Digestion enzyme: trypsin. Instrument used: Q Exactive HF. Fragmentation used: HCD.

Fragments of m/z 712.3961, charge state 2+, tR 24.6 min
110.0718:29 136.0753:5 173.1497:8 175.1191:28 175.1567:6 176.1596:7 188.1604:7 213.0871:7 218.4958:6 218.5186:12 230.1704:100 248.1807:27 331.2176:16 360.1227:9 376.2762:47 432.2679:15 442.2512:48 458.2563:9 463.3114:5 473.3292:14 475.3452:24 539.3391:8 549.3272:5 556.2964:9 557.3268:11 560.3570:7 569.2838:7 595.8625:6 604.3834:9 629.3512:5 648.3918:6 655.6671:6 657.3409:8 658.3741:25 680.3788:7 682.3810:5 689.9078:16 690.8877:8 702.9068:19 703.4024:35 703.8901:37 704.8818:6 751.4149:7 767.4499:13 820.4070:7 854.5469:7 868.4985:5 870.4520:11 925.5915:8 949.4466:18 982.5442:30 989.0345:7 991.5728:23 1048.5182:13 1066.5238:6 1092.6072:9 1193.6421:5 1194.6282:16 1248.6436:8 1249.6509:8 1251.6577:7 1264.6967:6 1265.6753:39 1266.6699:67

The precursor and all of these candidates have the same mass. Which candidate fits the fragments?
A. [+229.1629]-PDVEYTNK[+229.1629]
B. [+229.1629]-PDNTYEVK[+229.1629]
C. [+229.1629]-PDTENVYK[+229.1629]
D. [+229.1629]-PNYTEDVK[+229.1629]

B, i.e. [+229.1629]-PDNTYEVK[+229.1629]. The b and y ion matches total 4 for A, 12 for B, 5 for C and 4 for D.

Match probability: 99%
Peaks accounted for:
- Imm-Y, 136.0753
- cleaved tag, 230.1704
- y1+, 376.2762
- b2+, 442.2512
- y2+, 475.3452
- b3+, 556.2964
- y3+, 604.3834
- a4+, 629.3512
- b4+, 657.3409
- precursor-NH3++, 703.8901
- y4+, 767.4499
- b5+, 820.4070
- y5+, 868.4985
- b6+, 949.4466
- y6+, 982.5442
- b7+, 1048.5182